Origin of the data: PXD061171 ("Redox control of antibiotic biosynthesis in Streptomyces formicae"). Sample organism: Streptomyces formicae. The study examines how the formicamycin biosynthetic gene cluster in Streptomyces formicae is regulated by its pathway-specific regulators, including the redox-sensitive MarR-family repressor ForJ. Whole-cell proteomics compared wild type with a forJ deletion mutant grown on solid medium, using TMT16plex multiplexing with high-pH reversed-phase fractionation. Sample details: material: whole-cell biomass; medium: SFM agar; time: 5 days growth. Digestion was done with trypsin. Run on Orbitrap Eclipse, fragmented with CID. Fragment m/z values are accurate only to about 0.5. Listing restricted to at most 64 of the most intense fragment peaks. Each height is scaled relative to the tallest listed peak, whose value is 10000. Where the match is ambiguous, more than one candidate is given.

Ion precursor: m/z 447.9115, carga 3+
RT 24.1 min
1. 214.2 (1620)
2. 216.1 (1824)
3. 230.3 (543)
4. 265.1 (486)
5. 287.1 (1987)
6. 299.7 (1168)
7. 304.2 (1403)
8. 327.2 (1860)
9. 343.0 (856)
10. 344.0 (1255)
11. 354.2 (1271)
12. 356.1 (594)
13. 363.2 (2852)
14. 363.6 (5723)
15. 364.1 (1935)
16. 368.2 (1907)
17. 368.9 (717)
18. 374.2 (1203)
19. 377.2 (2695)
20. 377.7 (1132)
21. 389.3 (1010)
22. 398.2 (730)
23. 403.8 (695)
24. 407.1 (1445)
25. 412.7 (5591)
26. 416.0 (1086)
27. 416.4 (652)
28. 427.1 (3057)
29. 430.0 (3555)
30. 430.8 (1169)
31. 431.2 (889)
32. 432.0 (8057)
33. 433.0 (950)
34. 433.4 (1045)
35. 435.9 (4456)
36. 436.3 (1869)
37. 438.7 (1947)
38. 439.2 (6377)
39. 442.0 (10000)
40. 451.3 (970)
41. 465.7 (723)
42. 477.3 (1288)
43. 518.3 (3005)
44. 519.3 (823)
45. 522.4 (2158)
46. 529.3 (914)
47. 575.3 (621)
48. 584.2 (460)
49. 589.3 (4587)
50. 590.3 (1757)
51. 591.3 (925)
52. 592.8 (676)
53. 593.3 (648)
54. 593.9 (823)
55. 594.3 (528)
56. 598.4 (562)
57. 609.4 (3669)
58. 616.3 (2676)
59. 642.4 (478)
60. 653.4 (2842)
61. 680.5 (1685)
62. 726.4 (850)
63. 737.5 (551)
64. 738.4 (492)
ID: [TMTpro]-HSSHAELTR, 99%
Formula: C50[13C]7H93N17[15N]2O18
Monoisotopic mass: 1340.7122 Da
Precursor error: +0.4 ppm
Bond coverage: 6 of 8
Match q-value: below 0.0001
From protein: Myo-inositol 2-dehydrogenase (KY5_0161c, A0A291Q0G0)
Location: 480-488
Protein's organism: Streptomyces formicae
Assignments:
mz,ion
363.6,y6^2
412.7,b5^2
589.3,y5
518.3,y4
377.2,b4^2
616.3,b3
590.3,y5 isotope
407.1,y7^2
477.3,b6^2
389.3,y3
529.3,b2
726.4,y6
519.3,y4 isotope
398.2,y7-H2O^2
403.8,b5-H2O^2
575.3,b8-H2O^2
598.4,b3-H2O
584.2,b8^2